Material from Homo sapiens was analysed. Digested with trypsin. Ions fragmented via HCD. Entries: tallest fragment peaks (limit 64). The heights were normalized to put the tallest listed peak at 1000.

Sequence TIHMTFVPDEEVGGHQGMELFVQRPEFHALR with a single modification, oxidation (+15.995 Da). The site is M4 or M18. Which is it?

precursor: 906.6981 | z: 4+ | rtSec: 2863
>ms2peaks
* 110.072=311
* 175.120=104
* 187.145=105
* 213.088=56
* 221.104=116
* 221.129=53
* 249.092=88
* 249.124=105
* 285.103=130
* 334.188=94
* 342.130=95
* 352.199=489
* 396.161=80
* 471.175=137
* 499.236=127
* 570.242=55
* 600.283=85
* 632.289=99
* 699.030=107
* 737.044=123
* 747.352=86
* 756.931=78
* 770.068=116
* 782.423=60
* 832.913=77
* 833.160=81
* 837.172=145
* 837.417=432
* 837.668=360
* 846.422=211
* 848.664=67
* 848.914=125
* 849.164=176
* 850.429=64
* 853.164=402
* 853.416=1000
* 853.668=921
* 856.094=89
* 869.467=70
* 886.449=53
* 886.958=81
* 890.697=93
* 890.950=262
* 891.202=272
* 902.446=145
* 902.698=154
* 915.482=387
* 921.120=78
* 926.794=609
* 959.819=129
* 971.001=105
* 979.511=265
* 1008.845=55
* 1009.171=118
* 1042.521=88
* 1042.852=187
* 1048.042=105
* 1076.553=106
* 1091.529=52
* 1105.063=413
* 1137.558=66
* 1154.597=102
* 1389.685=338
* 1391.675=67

The ions y(15)(2+) at 915.482, y(24)(3+) at 926.794 and y(19)(2+) at 1105.063 fit M4 and not M18. The modification resides on M4; written in full, TIHM(ox)TFVPDEEVGGHQGMELFVQRPEFHALR.

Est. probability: 0.99
Peak assignments: 175.12 -> y(1) | 869.47 -> y(7) | 756.93 -> y(12)(2+) | 915.48 -> y(15)(2+) | 979.51 -> y(16)(2+) | 1048.04 -> y(17)(2+) | 699.03 -> y(17)(3+) | 1076.55 -> y(18)(2+) | 1105.06 -> y(19)(2+) | 737.04 -> y(19)(3+) | 1154.60 -> y(20)(2+) | 770.07 -> y(20)(3+) | 856.09 -> y(22)(3+) | 1389.69 -> y(24)(2+) | 926.79 -> y(24)(3+) | 959.82 -> y(25)(3+) | 1008.85 -> y(26)(3+) | 1042.52 -> y(27)(3+) | 1091.53 -> y(28)(3+) | 853.16 -> y(29)(4+) | 352.20 -> b(3) | 499.24 -> b(4) | 600.28 -> b(5) | 747.35 -> b(6) | 846.42 -> b(7) | 971.00 -> y(16)-NH3(2+) | 334.19 -> b(3)-H2O | 782.42 -> b(7)-CH4SO | 187.15 -> a(2) | 890.70 -> precursor-CH4SO(4+) | 902.45 -> precursor-NH3(4+) | 213.09 -> PD internal | 221.13 -> TF-CO internal | 249.09 -> M(ox)T internal | 249.12 -> TF internal | 285.10 -> HM(ox) internal | 342.13 -> PDE internal | 396.16 -> M(ox)TF internal | 471.18 -> PDEE internal | 570.24 -> PDEEV internal | 110.07 -> imm. H | 853.42 -> y(29)(4+) M+1 | 853.67 -> y(29)(4+) M+2 | 890.95 -> precursor-CH4SO(4+) M+1 | 891.20 -> precursor-CH4SO(4+) M+2 | 902.70 -> precursor-NH3(4+) M+1 | 1009.17 -> y(26)(3+) M+1 | 1042.85 -> y(27)(3+) M+1